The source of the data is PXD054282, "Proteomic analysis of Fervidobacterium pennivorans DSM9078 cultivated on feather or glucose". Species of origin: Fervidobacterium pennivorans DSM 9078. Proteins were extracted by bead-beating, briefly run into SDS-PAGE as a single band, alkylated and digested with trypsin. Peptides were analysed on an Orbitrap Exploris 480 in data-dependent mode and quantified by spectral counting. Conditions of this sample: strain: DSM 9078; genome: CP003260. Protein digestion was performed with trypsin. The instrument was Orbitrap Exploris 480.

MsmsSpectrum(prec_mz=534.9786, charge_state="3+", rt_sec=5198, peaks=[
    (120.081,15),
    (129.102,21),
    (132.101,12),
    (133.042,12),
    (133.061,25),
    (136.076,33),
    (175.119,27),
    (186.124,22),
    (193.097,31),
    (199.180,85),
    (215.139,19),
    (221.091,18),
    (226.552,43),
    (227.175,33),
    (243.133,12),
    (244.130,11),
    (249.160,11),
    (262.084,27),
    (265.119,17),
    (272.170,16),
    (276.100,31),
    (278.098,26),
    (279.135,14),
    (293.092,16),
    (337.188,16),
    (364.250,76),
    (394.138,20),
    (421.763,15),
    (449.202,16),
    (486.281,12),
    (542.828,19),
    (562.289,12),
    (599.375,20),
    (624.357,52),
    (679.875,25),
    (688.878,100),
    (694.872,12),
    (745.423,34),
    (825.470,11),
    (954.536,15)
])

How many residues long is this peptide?
The peptide has 13 residues.

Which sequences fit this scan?
LLEYLEDGLLLRR, probability 99%

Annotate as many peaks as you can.
175.119 -> y1 +R; 364.250 -> y6++; 421.763 -> y7++ +D; 486.281 -> y8++ +E; 542.828 -> y9++ +L; 624.357 -> y10++ +Y; 688.878 -> y11++ +E; 745.423 -> y12++ +L; 227.175 -> b2 +LL; 954.536 -> y8-NH3; 679.875 -> y11-H2O++; 199.180 -> a2; 215.139 -> int(LE-CO); 243.133 -> int(LE); 136.076 -> immonium Y

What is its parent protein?
Fe-S oxidoreductase (Ferpe_0955, H9UC22), residues 365 to 377.

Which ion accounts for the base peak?
m/z 688.878 corresponds to y11++, i.e. the last 11 residues (EYLEDGLLLRR), charge 2+.